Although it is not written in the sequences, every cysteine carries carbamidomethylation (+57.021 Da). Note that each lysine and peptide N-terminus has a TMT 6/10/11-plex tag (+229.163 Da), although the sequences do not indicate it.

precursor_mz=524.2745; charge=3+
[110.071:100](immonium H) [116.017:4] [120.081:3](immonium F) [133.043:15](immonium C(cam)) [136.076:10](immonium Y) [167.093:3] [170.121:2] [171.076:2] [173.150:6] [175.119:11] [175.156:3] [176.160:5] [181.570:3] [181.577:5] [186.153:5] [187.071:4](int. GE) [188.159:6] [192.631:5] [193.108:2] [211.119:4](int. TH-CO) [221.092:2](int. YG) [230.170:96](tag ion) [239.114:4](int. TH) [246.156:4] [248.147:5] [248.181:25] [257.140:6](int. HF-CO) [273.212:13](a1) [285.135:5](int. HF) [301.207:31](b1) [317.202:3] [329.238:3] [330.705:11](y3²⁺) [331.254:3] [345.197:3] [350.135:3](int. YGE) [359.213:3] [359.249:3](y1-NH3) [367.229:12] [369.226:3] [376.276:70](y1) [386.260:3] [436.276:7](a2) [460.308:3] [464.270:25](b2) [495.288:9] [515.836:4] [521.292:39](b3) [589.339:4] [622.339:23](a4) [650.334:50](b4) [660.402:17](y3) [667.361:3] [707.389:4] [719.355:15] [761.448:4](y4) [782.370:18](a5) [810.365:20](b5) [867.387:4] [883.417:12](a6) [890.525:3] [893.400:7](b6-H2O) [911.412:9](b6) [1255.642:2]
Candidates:
1) AYGECTHFK (secure)
Monoisotopic mass: 1569.8015 Da
Precursor mass error: +0.1 ppm
Explained intensity: 77%
Protein's organism: Mus musculus
Neutral mass: 1569.802 Da

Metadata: The sample derives from Mus musculus. Digestion of the proteins employed trypsin. Spectra were recorded on Orbitrap Eclipse using HCD fragmentation.